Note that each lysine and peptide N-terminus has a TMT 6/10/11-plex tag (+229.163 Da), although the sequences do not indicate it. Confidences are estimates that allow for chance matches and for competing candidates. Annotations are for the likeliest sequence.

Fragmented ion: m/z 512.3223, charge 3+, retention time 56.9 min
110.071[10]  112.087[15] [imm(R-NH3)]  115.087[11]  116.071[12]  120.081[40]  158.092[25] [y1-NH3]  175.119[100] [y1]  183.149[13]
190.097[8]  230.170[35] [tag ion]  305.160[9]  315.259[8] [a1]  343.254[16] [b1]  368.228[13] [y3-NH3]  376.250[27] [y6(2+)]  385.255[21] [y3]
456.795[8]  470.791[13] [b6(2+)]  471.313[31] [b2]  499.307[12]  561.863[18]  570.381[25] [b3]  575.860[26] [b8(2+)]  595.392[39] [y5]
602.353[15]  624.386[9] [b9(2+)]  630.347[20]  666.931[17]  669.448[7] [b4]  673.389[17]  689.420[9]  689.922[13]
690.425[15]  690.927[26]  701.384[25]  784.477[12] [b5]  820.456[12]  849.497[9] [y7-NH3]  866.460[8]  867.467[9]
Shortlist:
  LQVVDRPLPIR - very high
Formula: C67[13C]4H124N19[15N]O17
Mass error: -7.0 ppm
Matched intensity: 57%
Cleavages seen: 9 of 10
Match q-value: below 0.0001
Species: Equus caballus
Observed mass: 1533.945 Da
Order not shown by the fragments: P7-L8

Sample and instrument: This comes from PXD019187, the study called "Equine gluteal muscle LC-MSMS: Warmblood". Species of origin: Equus caballus. Sample details: strain: Warmblood; material: gluteus medius muscle; mixed groups: myofibrillar myopathy and control horses in one TMT10 set; extract: RIPA buffer protein extract, tryptic peptides. Protein cleavage by trypsin. Data were collected on Q Exactive HF.